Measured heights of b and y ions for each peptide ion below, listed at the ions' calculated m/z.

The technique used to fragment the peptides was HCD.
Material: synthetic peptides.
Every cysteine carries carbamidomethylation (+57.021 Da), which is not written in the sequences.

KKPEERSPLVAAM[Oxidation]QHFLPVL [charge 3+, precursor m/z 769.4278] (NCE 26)
ion 129.102: 69 "b2++",
ion 132.102: 12 "y1",
ion 231.170: 4 "y2",
ion 242.150: 1 "b4++",
ion 257.197: 38 "b2",
ion 328.223: 84 "y3",
ion 441.307: 12 "y4",
ion 533.306: 5 "b9++",
ion 582.840: 8 "b10++",
ion 618.359: 7 "b11++",
ion 653.878: 4 "b12++",
ion 726.408: 20 "y13++",
ion 727.395: 6 "b13++",
ion 859.954: 11 "b15++",
ion 912.495: 7 "y16++",
ion 933.488: 23 "b16++",
ion 977.017: 5 "y17++",
ion 990.030: 100 "b17++",
ion 1025.543: 90 "y18++",
ion 1071.566: 2 "y9",
ion 1088.091: 13 "b19++",
ion 1089.591: 9 "y19++",
ion 1142.603: 3 "y10"

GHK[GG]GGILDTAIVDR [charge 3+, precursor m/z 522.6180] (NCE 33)
ion 175.119: 37 "y1",
ion 195.088: 19 "b2",
ion 251.653: 4 "y4++",
ion 332.680: 6 "b6++",
ion 389.214: 75 "y3",
ion 437.226: 14 "b3",
ion 446.735: 5 "b8++",
ion 494.247: 5 "b4",
ion 497.259: 6 "b9++",
ion 502.298: 100 "y4",
ion 532.778: 3 "b10++",
ion 551.268: 10 "b5",
ion 573.336: 70 "y5",
ion 664.353: 53 "b6",
ion 674.383: 58 "y6",
ion 777.437: 16 "b7",
ion 789.410: 79 "y7",
ion 892.464: 13 "b8",
ion 902.494: 13 "y8",
ion 1064.548: 8 "b10"

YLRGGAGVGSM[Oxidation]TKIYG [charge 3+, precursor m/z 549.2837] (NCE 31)
ion 239.103: 60 "y2",
ion 277.155: 5 "b2",
ion 338.182: 4 "b7++",
ion 352.187: 2 "y3",
ion 364.686: 4 "y6++",
ion 387.716: 5 "b8++",
ion 408.202: 6 "y7++",
ion 416.227: 4 "b9++",
ion 433.256: 5 "b3",
ion 436.713: 2 "y8++",
ion 459.743: 4 "b10++",
ion 480.282: 6 "y4",
ion 486.247: 2 "y9++",
ion 490.277: 6 "b4",
ion 533.261: 2 "b11++",
ion 547.299: 2 "b5",
ion 581.329: 17 "y5",
ion 583.785: 5 "b12++",
ion 618.336: 11 "b6",
ion 647.832: 25 "b13++",
ion 675.357: 100 "b7",
ion 704.374: 75 "b14++",
ion 728.365: 13 "y6",
ion 774.426: 46 "b8",
ion 785.906: 4 "b15++",
ion 815.397: 6 "y7",
ion 831.447: 21 "b9",
ion 872.418: 20 "y8",
ion 918.479: 6 "b10",
ion 1065.515: 6 "b11",
ion 1166.562: 7 "b12"

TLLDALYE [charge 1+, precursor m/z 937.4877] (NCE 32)
ion 215.139: 100 "b2",
ion 311.124: 71 "y2",
ion 328.223: 21 "b3",
ion 424.208: 11 "y3",
ion 443.250: 54 "b4",
ion 514.287: 88 "b5",
ion 627.371: 25 "b6"

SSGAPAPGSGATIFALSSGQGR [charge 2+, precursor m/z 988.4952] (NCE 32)
ion 175.071: 3 "b2",
ion 175.119: 4 "y1",
ion 232.093: 25 "b3",
ion 232.140: 5 "y2",
ion 303.130: 19 "b4",
ion 360.199: 2 "y3",
ion 400.183: 10 "b5",
ion 417.220: 8 "y4",
ion 471.220: 23 "b6",
ion 504.252: 12 "y5",
ion 591.284: 32 "y6",
ion 625.294: 2 "b8",
ion 704.369: 20 "y7",
ion 712.326: 1 "b9",
ion 753.389: 100 "y16++",
ion 769.348: 2 "b10",
ion 775.406: 31 "y8",
ion 788.908: 7 "y17++",
ion 837.434: 19 "y18++",
ion 840.385: 1 "b11",
ion 872.952: 2 "y19++",
ion 922.474: 50 "y9",
ion 1035.558: 16 "y10",
ion 1136.606: 25 "y11",
ion 1207.643: 8 "y12",
ion 1264.664: 19 "y13",
ion 1351.696: 11 "y14",
ion 1408.718: 11 "y15",
ion 1505.771: 79 "y16",
ion 1576.808: 8 "y17",
ion 1673.861: 18 "y18"

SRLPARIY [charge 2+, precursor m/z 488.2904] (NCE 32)
ion 182.081: 21 "y1",
ion 227.642: 2 "b4++",
ion 244.140: 29 "b2",
ion 295.165: 9 "y2",
ion 310.182: 12 "y5++",
ion 341.211: 82 "b6++",
ion 357.224: 17 "b3",
ion 366.724: 4 "y6++",
ion 397.753: 14 "b7++",
ion 444.774: 4 "y7++",
ion 451.266: 2 "y3",
ion 522.303: 8 "y4",
ion 525.314: 14 "b5",
ion 619.356: 100 "y5",
ion 732.440: 61 "y6"

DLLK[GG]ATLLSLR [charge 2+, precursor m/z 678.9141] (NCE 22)
ion 175.119: 11 "y1",
ion 229.118: 22 "b2",
ion 288.203: 9 "y2",
ion 342.202: 22 "b3",
ion 375.235: 41 "y3",
ion 488.319: 31 "y4",
ion 508.317: 43 "y8++",
ion 564.859: 85 "y9++",
ion 584.340: 52 "b4",
ion 601.403: 19 "y5",
ion 621.401: 15 "y10++",
ion 655.377: 24 "b5",
ion 702.451: 47 "y6",
ion 756.425: 10 "b6",
ion 773.488: 100 "y7",
ion 869.509: 16 "b7",
ion 982.593: 22 "b8",
ion 1015.626: 31 "y8",
ion 1069.625: 6 "b9",
ion 1128.710: 6 "y9",
ion 1182.709: 5 "b10"